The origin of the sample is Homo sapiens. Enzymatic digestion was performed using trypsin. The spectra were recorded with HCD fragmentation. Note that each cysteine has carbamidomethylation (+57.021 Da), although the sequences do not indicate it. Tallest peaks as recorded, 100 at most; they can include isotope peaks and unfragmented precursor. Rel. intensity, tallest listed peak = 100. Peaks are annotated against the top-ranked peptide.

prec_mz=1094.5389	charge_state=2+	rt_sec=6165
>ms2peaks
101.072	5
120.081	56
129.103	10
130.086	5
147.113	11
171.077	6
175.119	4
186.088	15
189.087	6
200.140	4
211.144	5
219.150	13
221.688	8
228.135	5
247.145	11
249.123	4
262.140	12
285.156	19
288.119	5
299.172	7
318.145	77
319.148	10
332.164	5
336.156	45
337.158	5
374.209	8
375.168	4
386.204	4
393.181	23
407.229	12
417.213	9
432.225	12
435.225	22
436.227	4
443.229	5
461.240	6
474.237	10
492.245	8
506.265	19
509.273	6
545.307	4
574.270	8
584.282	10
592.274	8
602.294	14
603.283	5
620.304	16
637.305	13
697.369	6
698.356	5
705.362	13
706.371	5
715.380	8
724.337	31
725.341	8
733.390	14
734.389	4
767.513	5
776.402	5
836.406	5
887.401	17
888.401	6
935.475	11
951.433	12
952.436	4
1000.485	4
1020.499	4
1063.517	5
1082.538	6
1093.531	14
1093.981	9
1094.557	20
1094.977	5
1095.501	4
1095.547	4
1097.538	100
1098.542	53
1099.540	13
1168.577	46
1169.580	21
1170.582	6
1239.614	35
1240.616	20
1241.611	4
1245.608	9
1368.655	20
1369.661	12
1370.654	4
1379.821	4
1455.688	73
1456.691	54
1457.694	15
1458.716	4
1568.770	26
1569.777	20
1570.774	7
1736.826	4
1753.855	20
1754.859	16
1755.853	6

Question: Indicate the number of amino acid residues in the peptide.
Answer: It has 20 residues.

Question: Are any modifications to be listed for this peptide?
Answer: No, there is none to report.

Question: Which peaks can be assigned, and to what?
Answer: [(147.113, "y1"), (262.140, "y2"), (393.181, "y3"), (506.265, "y4"), (637.305, "y5"), (724.337, "y6"), (887.401, "y7"), (1000.485, "y8"), (1097.538, "y9"), (1168.577, "y10"), (1239.614, "y11"), (1368.655, "y12"), (1455.688, "y13"), (1568.770, "y14"), (1753.855, "y16"), (189.087, "b2"), (336.156, "b3"), (435.225, "b4"), (492.245, "b5"), (620.304, "b6"), (733.390, "b7"), (1020.499, "b10"), (129.103, "y1-H2O"), (130.086, "y1-NH3"), (375.168, "y3-H2O"), (1736.826, "y16-NH3"), (171.077, "b2-H2O"), (318.145, "b3-H2O"), (417.213, "b4-H2O"), (474.237, "b5-H2O"), (602.294, "b6-H2O"), (603.283, "b6-NH3"), (715.380, "b7-H2O"), (407.229, "a4"), (186.088, "internal-GQ"), (211.144, "internal-PL"), (219.150, "internal-FV-CO"), (247.145, "internal-FV"), (249.123, "internal-TF"), (285.156, "internal-VGQ"), (288.119, "internal-SEA"), (299.172, "internal-GQI"), (332.164, "internal-SMI"), (374.209, "internal-PLY"), (386.204, "internal-GQIS"), (432.225, "internal-FVGQ"), (461.240, "internal-PLYS"), (705.362, "internal-PLYSMI"), (101.072, "imm(Q)"), (120.081, "imm(F)"), (319.148, "b3-H2O M+1"), (337.158, "b3 M+1"), (436.227, "b4 M+1"), (706.371, "internal-PLYSMI M+1"), (725.341, "y6 M+1"), (734.389, "b7 M+1"), (888.401, "y7 M+1"), (1098.542, "y9 M+1"), (1099.540, "y9 M+2"), (1169.580, "y10 M+1"), (1170.582, "y10 M+2"), (1240.616, "y11 M+1"), (1241.611, "y11 M+2"), (1369.661, "y12 M+1"), (1370.654, "y12 M+2"), (1456.691, "y13 M+1"), (1457.694, "y13 M+2"), (1569.777, "y14 M+1"), (1570.774, "y14 M+2"), (1754.859, "y16 M+1"), (1755.853, "y16 M+2")]

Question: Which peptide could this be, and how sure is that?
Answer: STFVGQISEAAPLYSMIMDK
Confidence: 0.99

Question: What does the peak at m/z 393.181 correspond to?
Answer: m/z 393.181: y3, the last 3 residues (MDK), charge 1+.

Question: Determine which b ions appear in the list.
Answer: b2, b3, b4, b5, b6, b7 and b10.